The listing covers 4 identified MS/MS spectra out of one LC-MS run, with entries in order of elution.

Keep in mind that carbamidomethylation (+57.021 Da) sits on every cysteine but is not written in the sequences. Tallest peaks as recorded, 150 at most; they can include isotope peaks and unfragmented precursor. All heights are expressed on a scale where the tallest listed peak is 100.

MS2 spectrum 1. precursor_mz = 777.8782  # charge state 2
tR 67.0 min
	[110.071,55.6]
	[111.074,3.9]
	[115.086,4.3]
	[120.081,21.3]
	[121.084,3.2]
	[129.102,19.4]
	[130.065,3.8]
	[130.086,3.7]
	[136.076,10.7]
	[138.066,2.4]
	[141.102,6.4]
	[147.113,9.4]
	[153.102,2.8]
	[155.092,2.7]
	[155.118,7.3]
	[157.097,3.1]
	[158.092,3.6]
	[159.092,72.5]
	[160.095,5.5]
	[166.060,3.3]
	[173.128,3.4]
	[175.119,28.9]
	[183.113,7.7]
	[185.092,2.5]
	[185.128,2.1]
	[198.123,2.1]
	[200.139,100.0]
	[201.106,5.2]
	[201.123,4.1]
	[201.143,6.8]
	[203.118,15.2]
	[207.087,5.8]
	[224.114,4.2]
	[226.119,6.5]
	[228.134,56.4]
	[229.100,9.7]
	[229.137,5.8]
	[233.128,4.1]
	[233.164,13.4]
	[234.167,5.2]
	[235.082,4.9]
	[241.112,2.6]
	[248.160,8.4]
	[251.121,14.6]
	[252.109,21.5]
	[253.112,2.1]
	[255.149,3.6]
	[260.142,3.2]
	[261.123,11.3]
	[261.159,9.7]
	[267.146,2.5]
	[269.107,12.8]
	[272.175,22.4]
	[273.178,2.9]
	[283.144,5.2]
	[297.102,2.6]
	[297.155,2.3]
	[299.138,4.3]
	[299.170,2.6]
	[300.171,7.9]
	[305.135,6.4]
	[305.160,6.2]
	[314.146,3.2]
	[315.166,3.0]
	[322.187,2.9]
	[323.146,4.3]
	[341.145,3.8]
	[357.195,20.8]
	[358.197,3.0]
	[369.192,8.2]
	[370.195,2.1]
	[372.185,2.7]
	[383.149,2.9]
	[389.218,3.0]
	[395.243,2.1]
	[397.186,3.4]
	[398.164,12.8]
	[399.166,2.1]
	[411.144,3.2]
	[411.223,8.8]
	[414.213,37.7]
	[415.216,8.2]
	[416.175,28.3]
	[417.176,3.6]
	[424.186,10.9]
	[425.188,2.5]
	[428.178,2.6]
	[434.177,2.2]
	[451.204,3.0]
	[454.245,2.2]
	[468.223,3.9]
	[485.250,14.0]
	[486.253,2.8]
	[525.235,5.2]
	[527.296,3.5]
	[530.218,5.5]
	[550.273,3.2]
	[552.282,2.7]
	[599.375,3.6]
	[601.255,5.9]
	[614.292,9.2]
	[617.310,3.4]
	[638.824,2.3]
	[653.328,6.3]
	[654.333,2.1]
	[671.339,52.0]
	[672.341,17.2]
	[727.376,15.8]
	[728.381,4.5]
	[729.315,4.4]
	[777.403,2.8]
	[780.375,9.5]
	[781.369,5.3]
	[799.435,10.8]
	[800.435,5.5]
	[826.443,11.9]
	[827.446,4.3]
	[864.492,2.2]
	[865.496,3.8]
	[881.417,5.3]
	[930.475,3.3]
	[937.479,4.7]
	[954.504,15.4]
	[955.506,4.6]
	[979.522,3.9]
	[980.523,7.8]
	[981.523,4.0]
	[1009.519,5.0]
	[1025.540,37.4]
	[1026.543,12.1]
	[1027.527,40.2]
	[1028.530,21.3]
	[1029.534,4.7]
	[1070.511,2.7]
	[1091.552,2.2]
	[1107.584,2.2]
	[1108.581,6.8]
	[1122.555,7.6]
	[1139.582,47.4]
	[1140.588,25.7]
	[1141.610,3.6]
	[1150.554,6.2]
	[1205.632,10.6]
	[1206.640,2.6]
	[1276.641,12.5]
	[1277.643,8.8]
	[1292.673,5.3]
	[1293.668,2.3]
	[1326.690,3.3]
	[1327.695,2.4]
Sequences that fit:
1. FMHNAQVLEYFR (almost certain, 99%)
Calculated monoisotopic mass: 1553.7449 Da; Precursor mass error: -2.0 ppm; Backbone bonds with an ion: 10 of 11; Order not fixed by the main ion series: F1-M2
Annotation: 110.07 is imm H, 111.07 is imm H iso1, 120.08 is imm F, 121.08 is imm F iso1, 136.08 is imm Y, 158.09 is y1-NH3+, 175.12 is y1+, 251.12 is a2+, 299.17 is int AQV, 305.16 is y2-NH3+, 314.15 is int NAQ, 322.19 is y2+, 323.15 is int HNA, 383.15 is int MHN, 398.16 is b3-H2O+, 399.17 is b3-H2O+ iso1, 416.18 is b3+, 417.18 is b3+ iso1, 451.20 is int HNAQ, 468.22 is y3-NH3+, 485.25 is y3+, 486.25 is y3+ iso1, 530.22 is b4+, 601.26 is b5+, 614.29 is y4+, 638.82 is y10++, 727.38 is y5+, 728.38 is y5+ iso1, 729.32 is b6+, 826.44 is y6+, 827.45 is y6+ iso1, 937.48 is y7-NH3+, 954.50 is y7+, 955.51 is y7+ iso1, 1025.54 is y8+, 1026.54 is y8+ iso1, 1070.51 is b9+, 1122.56 is y9-NH3+, 1139.58 is y9+, 1140.59 is y9+ iso1, 1276.64 is y10+, 1277.64 is y10+ iso1

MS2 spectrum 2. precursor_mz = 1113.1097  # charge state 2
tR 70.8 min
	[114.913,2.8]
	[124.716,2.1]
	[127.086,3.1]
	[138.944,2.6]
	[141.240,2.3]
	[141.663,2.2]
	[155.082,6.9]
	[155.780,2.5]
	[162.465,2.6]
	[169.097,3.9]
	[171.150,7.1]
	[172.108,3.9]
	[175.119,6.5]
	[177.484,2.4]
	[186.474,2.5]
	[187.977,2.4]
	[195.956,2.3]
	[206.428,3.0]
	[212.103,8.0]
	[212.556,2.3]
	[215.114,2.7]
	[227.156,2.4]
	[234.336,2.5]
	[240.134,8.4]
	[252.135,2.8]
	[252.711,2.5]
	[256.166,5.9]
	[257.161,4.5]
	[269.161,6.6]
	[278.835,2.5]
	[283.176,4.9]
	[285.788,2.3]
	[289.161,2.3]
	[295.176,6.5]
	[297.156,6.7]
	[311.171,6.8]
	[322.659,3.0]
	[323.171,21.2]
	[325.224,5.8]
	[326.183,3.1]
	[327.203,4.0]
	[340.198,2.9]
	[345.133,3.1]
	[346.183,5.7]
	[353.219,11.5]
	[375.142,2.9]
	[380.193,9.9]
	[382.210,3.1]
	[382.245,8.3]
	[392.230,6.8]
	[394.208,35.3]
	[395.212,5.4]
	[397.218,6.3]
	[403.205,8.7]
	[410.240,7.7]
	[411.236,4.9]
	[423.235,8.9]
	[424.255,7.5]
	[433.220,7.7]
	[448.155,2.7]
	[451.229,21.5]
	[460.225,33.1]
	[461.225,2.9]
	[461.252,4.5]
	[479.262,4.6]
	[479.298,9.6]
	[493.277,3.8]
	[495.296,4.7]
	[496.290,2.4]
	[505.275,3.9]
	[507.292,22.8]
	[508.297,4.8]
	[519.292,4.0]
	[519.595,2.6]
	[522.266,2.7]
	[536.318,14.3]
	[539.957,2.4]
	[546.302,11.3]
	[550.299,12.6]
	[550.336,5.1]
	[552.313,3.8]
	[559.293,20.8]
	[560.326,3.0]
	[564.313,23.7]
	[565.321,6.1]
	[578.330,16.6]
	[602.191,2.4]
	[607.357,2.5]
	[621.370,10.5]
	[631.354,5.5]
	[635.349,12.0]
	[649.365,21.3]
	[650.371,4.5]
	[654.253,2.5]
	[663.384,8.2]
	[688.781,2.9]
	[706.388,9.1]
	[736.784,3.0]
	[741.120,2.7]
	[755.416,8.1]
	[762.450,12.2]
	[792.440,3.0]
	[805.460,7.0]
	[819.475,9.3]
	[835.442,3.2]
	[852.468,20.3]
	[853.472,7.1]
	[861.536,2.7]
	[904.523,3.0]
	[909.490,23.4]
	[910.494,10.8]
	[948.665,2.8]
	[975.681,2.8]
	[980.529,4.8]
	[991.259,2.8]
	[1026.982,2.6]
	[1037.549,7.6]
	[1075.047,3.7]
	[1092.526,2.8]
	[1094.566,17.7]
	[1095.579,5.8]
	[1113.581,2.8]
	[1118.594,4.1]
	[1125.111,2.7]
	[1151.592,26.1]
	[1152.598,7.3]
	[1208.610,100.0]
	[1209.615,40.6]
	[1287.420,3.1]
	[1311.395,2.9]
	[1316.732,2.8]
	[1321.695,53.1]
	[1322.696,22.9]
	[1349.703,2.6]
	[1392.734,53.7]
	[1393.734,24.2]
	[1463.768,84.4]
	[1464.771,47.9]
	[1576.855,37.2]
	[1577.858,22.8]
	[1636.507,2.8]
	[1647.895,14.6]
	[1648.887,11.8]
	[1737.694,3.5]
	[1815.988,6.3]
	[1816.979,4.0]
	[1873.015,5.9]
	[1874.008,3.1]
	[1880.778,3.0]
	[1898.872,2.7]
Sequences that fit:
1. VVGPGPAAIAALGGGGAGPPVVGGGGGR (almost certain, 99%)
Calculated monoisotopic mass: 2224.2076 Da; Precursor mass error: -1.3 ppm; Backbone bonds with an ion: 23 of 27; Order not fixed by the main ion series: V1-G3, P20-V21
Annotation: 127.09 is int GP-CO, 155.08 is int GP, 169.10 is int PA, 171.15 is a2+, 175.12 is y1+, 212.10 is int GPG, 215.11 is y2-NH3+, 240.13 is int PAA, 252.14 is int PGP, 256.17 is b3+, 289.16 is y3+, 297.16 is int GPAA, 311.17 is int VGPG, 323.17 is int PGPA, 325.22 is a4+, 327.20 is int AAIA, 346.18 is y4+, 353.22 is b4+, 382.25 is a5+, 392.23 is b5-H2O+, 394.21 is int PGPAA, 395.21 is int PGPAA iso1, 403.21 is y5+, 410.24 is b5+, 424.26 is int PAAIA, 460.23 is y6+, 461.23 is y6+ iso1, 479.30 is a6+, 495.30 is int PAAIAA, 507.29 is b6+, 508.30 is b6+ iso1, 550.34 is a7+, 559.29 is y7+, 578.33 is b7+, 621.37 is a8+, 631.35 is b8-H2O+, 649.37 is b8+, 650.37 is b8+ iso1, 755.42 is y9+, 762.45 is b9+, 835.44 is y10-NH3+, 852.47 is y10+, 853.47 is y10+ iso1, 904.52 is b11+, 909.49 is y11+, 910.49 is y11+ iso1, 980.53 is y12+, 1037.55 is y13+, 1094.57 is y14+, 1095.58 is y14+ iso1, 1151.59 is y15+, 1152.60 is y15+ iso1, 1208.61 is y16+, 1209.62 is y16+ iso1, 1316.73 is b17+, 1321.70 is y17+, 1322.70 is y17+ iso1, 1392.73 is y18+, 1393.73 is y18+ iso1, 1463.77 is y19+, 1464.77 is y19+ iso1, 1576.86 is y20+, 1577.86 is y20+ iso1, 1647.90 is y21+, 1648.89 is y21+ iso1, 1815.99 is y23+, 1816.98 is y23+ iso1, 1873.02 is y24+, 1874.01 is y24+ iso1

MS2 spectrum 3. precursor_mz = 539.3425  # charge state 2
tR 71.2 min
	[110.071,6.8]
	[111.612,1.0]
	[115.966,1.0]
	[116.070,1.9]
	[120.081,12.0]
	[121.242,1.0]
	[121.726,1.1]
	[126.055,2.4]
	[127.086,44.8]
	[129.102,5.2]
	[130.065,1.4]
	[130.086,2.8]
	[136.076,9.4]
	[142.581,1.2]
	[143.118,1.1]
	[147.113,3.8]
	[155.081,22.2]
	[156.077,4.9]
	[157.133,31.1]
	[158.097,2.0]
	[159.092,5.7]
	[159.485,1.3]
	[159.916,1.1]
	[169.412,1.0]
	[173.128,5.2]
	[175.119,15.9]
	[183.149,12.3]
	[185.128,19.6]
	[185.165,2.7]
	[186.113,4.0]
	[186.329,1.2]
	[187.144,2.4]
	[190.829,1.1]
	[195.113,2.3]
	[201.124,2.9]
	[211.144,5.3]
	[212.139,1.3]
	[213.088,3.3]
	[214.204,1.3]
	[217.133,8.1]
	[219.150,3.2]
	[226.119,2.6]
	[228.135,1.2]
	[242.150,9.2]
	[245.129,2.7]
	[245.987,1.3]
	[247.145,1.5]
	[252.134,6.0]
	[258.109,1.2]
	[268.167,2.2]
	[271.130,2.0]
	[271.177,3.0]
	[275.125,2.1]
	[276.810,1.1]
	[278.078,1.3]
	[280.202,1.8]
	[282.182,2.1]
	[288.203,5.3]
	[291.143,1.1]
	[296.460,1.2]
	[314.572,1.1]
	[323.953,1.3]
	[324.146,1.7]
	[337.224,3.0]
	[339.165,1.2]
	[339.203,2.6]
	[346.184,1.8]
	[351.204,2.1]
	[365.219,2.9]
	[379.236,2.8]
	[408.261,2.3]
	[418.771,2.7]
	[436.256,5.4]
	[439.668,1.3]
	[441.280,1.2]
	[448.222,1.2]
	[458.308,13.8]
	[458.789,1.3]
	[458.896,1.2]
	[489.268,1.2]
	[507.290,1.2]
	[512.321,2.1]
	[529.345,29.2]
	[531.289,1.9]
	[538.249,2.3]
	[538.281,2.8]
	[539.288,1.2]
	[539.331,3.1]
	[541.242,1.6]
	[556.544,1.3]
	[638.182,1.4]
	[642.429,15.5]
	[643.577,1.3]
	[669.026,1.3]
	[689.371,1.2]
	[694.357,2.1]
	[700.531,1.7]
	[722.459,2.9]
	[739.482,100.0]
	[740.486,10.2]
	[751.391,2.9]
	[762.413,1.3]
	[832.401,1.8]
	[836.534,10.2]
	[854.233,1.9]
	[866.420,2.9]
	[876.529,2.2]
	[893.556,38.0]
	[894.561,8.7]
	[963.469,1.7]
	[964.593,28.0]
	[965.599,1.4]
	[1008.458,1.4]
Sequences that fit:
1. IAGPPIAGLLR (almost certain, 99%)
Calculated monoisotopic mass: 1076.6706 Da; Precursor mass error: -0.2 ppm; Backbone bonds with an ion: 9 of 10; Order not fixed by the main ion series: G8-L9
Annotation: 127.09 is int GP-CO, 155.08 is int GP, 157.13 is a2+, 175.12 is y1+, 183.15 is int PI-CO, 185.13 is b2+, 195.11 is int PP, 211.14 is int PI, 226.12 is int AGP, 242.15 is b3+, 252.13 is int GPP, 271.18 is y2-NH3+, 282.18 is int PIA, 288.20 is y2+, 339.20 is b4+, 365.22 is int GPPI, 379.24 is int PPIA, 408.26 is a5+, 418.77 is y8++, 436.26 is b5+, 441.28 is y4-NH3+, 458.31 is y4+, 512.32 is y5-NH3+, 529.35 is y5+, 642.43 is y6+, 722.46 is y7-NH3+, 739.48 is y7+, 740.49 is y7+ iso1, 836.53 is y8+, 876.53 is y9-NH3+, 893.56 is y9+, 894.56 is y9+ iso1, 964.59 is y10+, 965.60 is y10+ iso1

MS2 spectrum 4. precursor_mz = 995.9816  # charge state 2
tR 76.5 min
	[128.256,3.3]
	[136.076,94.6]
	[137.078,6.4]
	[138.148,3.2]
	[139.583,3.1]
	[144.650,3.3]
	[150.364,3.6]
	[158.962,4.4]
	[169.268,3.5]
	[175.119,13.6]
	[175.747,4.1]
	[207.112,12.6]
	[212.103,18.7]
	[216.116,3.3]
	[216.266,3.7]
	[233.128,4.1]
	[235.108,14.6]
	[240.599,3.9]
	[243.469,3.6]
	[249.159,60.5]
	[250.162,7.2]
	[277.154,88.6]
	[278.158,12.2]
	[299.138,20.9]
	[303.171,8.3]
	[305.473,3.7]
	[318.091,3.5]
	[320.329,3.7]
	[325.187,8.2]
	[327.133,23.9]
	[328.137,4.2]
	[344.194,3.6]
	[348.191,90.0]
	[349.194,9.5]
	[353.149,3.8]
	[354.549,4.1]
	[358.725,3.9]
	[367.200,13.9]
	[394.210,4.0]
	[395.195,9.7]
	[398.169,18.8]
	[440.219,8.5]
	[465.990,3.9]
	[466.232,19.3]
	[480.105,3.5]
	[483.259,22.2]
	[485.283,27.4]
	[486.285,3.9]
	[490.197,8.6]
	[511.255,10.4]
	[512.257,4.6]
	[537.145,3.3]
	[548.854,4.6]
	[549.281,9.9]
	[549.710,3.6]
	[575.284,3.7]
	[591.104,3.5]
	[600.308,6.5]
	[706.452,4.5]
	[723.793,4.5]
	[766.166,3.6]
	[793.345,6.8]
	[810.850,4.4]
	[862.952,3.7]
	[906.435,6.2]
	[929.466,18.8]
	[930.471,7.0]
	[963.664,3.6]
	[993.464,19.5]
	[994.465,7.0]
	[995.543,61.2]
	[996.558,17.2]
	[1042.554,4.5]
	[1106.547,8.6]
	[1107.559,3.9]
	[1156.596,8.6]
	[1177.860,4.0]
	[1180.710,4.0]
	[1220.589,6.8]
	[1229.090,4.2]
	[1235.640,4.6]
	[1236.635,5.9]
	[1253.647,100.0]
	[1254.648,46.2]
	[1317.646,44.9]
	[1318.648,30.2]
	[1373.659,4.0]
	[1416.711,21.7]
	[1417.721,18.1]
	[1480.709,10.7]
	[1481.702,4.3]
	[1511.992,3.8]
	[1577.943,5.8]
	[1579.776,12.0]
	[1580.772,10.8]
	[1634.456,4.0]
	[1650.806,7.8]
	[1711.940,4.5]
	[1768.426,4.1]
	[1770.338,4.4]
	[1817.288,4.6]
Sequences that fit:
1. YLAYYPNLSLEDM(ox)LNR (almost certain, 99%)
Calculated monoisotopic mass: 1989.9506 Da; Precursor mass error: -1.0 ppm; Backbone bonds with an ion: 11 of 15; Order not fixed by the main ion series: Y1-L2, E11-D12, M13-N15
Annotation: 136.08 is imm Y, 137.08 is imm Y iso1, 175.12 is y1+, 207.11 is int AY-CO, 212.10 is int PN, 235.11 is int AY, 249.16 is a2+, 250.16 is a2+ iso1, 277.15 is b2+, 278.16 is b2+ iso1, 299.14 is int YY-CO, 325.19 is int PNL, 327.13 is int YY, 328.14 is int YY iso1, 348.19 is b3+, 349.19 is b3+ iso1, 398.17 is int AYY, 483.26 is a4+, 485.28 is y4-CH4SO+, 486.29 is y4-CH4SO+ iso1, 490.20 is int DM(ox)LN, 511.26 is b4+, 512.26 is b4+ iso1, 549.28 is y4+, 600.31 is y5-CH4SO+, 793.35 is y6+, 906.44 is y7+, 929.47 is y8-CH4SO+, 930.47 is y8-CH4SO+ iso1, 993.46 is y8+, 994.47 is y8+ iso1, 1042.55 is y9-CH4SO+, 1106.55 is y9+, 1107.56 is y9+ iso1, 1156.60 is y10-CH4SO+, 1220.59 is y10+, 1253.65 is y11-CH4SO+, 1254.65 is y11-CH4SO+ iso1, 1317.65 is y11+, 1318.65 is y11+ iso1, 1416.71 is y12-CH4SO+, 1417.72 is y12-CH4SO+ iso1, 1480.71 is y12+, 1481.70 is y12+ iso1, 1579.78 is y13-CH4SO+, 1580.77 is y13-CH4SO+ iso1, 1650.81 is y14-CH4SO+

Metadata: Organism(s): Homo sapiens. The sample: clinical group: histologically normal; time: adult; material: liver; extract: basic reversed-phase peptide fractionation; method: basic reversed-phase fractionation, LTQ Orbitrap Elite; fraction: 04. Fragmented by HCD.